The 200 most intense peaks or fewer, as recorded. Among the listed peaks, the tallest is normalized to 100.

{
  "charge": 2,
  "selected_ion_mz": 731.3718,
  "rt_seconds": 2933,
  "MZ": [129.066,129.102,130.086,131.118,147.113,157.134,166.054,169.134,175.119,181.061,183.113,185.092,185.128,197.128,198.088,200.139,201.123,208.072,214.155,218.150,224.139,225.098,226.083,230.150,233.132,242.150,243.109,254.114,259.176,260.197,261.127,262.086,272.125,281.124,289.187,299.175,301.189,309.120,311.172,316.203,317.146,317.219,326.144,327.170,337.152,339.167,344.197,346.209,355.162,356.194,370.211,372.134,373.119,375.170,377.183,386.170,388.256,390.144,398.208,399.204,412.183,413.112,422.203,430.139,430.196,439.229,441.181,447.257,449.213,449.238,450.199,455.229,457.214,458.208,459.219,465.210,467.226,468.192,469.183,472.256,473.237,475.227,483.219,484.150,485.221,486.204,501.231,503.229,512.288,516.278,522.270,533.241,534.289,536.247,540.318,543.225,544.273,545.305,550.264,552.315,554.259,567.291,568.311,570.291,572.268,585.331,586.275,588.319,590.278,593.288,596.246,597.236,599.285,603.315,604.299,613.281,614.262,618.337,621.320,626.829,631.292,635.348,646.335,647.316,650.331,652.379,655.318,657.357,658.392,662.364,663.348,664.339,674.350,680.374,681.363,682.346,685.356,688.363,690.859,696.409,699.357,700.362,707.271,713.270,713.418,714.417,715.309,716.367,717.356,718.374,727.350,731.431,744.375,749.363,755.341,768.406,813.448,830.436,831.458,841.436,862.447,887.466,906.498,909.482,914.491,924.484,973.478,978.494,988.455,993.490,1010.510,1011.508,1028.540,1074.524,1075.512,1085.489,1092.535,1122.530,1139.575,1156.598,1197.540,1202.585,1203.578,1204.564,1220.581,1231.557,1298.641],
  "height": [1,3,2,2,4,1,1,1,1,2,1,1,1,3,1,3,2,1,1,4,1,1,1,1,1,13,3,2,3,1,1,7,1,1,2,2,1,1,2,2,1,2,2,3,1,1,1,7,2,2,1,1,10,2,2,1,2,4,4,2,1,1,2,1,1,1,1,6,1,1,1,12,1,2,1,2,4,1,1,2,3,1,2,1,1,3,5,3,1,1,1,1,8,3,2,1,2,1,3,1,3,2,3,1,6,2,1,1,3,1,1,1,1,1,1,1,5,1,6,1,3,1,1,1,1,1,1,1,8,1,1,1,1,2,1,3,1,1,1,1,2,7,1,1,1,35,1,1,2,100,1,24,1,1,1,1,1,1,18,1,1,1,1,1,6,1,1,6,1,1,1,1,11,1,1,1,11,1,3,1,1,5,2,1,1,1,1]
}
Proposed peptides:
1. GALQNM(+15.99)IPSSTGAAK, 99%
Mods: oxidation on M6; Theoretical neutral mass: 1460.7293 Da; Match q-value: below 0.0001; Neutral mass: 1460.729 Da; Residues whose order the peaks leave open: G1-A2
Peak annotations: 718.374 y8, 831.458 y9, 242.150 b3, 1092.535 y11, 1028.540 y11-CH4SO, 534.289 y6, 262.086 int NM(+15.99), 346.209 y4, 700.362 y8-H2O, 621.320 y7, 914.491 y10-CH4SO, 978.494 y10, 447.257 y5, 501.231 int PSSTGA, 614.262 b6-NH3, 1202.585 y12-H2O, 147.113 y1, 467.226 b5-NH3, 390.144 int QNM(+15.99), 218.150 y2, 503.229 int LQNM(+15.99), 129.102 y1-H2O, 243.109 int QN, 200.139 y2-H2O, 631.292 b6, 289.187 y3, 375.170 int NM(+15.99)I, 356.194 int LQN, 254.114 int PSS-H2O, 130.086 y1-NH3, 201.123 y2-NH3, 567.291 b6-CH4SO, 680.374 b7-CH4SO, 1075.512 y11-NH3, 272.125 int PSS, 185.092 int PS, 613.281 b6-H2O, 1156.598 y12-CH4SO, 370.211 b4, 129.066 b2, 317.146 int STGA, 233.132 int M(+15.99)I-CO, 1074.524 y11-H2O, 603.315 y7-H2O, 516.278 y6-H2O, 813.448 y9-H2O, 214.155 a3, 224.139 b3-H2O, 261.127 int M(+15.99)I, 744.375 b7, 430.196 int PSSTG, 727.350 b7-NH3, 157.134 int AL-CO, 185.128 int AL, 604.299 y7-NH3

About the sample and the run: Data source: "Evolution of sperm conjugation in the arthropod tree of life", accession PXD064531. The sample: organism: Cuerna striata; material: spermatostyles (pooled from several males); extract: SDS-PAGE gel slice, in-gel tryptic digest; fraction: gel slice 4. The peptides result from digestion with trypsin. The instrument in this experiment was Orbitrap Fusion Lumos.